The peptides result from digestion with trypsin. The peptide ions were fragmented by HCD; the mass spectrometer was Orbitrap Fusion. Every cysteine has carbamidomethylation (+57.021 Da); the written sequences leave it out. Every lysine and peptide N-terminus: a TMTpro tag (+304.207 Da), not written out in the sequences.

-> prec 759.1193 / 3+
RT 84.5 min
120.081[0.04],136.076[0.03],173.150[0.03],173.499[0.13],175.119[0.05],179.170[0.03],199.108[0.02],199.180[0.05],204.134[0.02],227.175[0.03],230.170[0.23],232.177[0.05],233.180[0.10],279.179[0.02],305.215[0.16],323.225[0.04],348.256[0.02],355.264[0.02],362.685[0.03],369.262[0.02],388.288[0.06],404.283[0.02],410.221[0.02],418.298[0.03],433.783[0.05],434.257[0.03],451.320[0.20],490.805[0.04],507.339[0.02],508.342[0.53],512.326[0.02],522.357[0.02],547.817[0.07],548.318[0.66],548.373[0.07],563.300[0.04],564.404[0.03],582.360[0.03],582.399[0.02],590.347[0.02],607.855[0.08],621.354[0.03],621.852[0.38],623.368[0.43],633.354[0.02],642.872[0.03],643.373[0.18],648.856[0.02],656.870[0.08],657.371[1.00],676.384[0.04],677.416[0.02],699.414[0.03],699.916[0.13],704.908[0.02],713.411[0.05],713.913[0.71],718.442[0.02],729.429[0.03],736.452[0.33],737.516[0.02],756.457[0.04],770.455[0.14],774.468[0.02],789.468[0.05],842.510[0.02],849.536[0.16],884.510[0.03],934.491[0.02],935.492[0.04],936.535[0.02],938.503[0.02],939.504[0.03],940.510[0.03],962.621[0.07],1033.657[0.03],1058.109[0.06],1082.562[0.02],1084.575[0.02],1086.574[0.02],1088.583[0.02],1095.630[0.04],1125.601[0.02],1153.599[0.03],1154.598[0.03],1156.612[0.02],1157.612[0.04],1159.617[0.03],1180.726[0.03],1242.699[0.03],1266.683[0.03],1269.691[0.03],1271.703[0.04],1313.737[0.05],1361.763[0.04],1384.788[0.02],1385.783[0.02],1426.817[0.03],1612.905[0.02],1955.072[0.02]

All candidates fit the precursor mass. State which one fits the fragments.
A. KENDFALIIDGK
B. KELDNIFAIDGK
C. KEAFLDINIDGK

The answer is KENDFALIIDGK, option A.

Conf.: confident, 99%
Ion assignments: F immonium 120.081, LI-CO internal 199.180, LI internal 227.175, tag ion 305.215, b1²⁺ 369.262, b2²⁺ 433.783, y1 451.320, b3²⁺ 490.805, y2 508.342, b4²⁺ 548.318, b5²⁺ 621.852, y3 623.368, b6-NH3²⁺ 648.856, b6²⁺ 657.371, b7-H2O²⁺ 704.908, b7²⁺ 713.913, y4-H2O 718.442, y4 736.452, b1 737.516, b8²⁺ 770.455, y5 849.536, b10²⁺ 884.510, y6 962.621, y7 1033.657, b4 1095.630, y8 1180.726, b5 1242.699, b6 1313.737, b7 1426.817
Probably co-isolated: EELLFMK, 2+, precursor 759.45. Ions: b2 563.300, y2 582.360, b3 676.384, y3 729.429, b4 789.468, y4 842.510, b5 936.535